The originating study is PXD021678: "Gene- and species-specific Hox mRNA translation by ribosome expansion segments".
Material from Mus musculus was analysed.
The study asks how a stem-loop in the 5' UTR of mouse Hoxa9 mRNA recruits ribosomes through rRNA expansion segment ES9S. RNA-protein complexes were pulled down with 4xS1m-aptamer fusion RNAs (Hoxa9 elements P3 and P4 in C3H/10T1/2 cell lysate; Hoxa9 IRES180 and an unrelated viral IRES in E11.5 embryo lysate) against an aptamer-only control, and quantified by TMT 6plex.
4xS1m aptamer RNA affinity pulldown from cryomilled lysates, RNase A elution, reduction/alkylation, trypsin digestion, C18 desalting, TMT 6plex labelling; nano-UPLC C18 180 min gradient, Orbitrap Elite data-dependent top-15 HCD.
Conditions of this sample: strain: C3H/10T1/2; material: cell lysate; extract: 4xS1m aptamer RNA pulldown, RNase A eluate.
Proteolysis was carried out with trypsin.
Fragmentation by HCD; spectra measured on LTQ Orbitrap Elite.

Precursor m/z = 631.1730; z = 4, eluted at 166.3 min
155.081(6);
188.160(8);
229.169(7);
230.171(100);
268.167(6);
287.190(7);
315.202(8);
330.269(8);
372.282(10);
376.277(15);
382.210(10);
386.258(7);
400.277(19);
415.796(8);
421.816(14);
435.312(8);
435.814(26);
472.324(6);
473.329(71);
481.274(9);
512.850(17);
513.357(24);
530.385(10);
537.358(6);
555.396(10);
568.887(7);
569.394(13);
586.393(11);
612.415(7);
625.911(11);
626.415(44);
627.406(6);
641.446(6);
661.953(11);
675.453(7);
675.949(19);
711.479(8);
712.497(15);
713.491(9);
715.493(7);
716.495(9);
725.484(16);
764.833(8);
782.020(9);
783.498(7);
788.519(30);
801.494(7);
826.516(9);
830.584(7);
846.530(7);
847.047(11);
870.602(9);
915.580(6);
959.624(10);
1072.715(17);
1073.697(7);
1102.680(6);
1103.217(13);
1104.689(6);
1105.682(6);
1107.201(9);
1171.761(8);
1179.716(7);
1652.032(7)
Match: [TMT6plex]-GLLK[TMT6plex]PGLNVVLEK[TMT6plex]PK[TMT6plex] [99%]
Modified residues: a TMT 6/10/11-plex tag on the N-terminus, a TMT 6/10/11-plex tag on K4, a TMT 6/10/11-plex tag on K13 and a TMT 6/10/11-plex tag on K15 | Elemental formula: C107[13C]16H213N23[15N]4O27 | Monoisotopic mass: 2520.6542 Da | Precursor error: +3.4 ppm | Matched intensity: 62% | Backbone bonds with an ion: 13 of 14 | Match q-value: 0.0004 | Protein: Probable rRNA-processing protein EBP2 (Ebna1bp2, Q9D903) | Protein positions: 30-44 | Neutral mass: 2520.663 Da | Order not shown by the fragments: P5-G6
Fragment matches:
int. PG	155.081
cleaved tag	230.171
b1	287.190
a2	372.282
y1	376.277
int. PGLN	382.210
b2	400.277
y3(2+)	415.796
b4(2+)	435.814
y2	473.329
int. PGLNV	481.274
b6(2+)	512.850
b3	513.357
b7(2+)	569.394
y6(2+)	586.393
b8(2+)	626.415
y7-17(2+)	627.406
b9(2+)	675.949
b10(2+)	725.484
b11(2+)	782.020
y11(2+)	826.516
y3	830.584
b12(2+)	846.530
b4	870.602
y4	959.624
y5	1072.715
b14(2+)	1073.697
y6	1171.761
y11	1652.032